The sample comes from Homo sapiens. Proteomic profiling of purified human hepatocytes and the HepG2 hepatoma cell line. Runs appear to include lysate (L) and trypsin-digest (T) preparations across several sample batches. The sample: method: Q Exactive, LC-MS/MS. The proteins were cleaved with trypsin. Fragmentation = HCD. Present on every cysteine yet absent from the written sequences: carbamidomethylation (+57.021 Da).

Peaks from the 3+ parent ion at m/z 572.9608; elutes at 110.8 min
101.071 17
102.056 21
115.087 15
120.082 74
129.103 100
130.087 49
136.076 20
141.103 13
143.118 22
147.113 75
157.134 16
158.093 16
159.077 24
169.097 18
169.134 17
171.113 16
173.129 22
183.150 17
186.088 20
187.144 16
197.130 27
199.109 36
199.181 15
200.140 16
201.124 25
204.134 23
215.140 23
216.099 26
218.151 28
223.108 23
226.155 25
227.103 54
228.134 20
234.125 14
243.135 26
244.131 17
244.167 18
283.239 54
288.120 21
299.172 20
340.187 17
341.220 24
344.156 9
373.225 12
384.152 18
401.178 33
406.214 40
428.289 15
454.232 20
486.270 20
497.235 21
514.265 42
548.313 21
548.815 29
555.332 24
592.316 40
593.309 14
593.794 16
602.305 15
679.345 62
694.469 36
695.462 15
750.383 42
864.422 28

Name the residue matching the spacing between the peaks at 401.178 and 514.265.
Peak-to-peak difference 113.087; matches leucine or isoleucine (L/I), residue mass 113.084.

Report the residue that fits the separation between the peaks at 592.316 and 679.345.
For a gap of 87.029, the match is serine (S), with residue mass 87.032.

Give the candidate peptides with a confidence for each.
TNQGIPELNASSVGMAK
Conf.: 0.99

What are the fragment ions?
129.103 y(1)-H2O, 147.113 y(1), 679.345 y(7), 130.087 y(1)-NH3, 750.383 y(8), 514.265 b(5), 406.214 y(4), 592.316 y(6), 401.178 b(4), 218.151 y(2), 864.422 y(9), 216.099 b(2), 201.124 y(2)-NH3, 102.056 immonium E, 497.235 b(5)-NH3, 299.172 int(QGI), 454.232 int(PELN), 486.270 a(5), 384.152 b(4)-NH3, 340.187 int(IPE), 101.071 immonium Q, 244.131 int(SVG), 593.794 y(12)-NH3++, 200.140 y(2)-H2O, 602.305 y(12)++, 593.309 b(6)-H2O, 344.156 b(3)

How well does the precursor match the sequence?
The error is +5.4 ppm relative to the theoretical m/z of 572.9577.

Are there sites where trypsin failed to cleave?
No site was missed.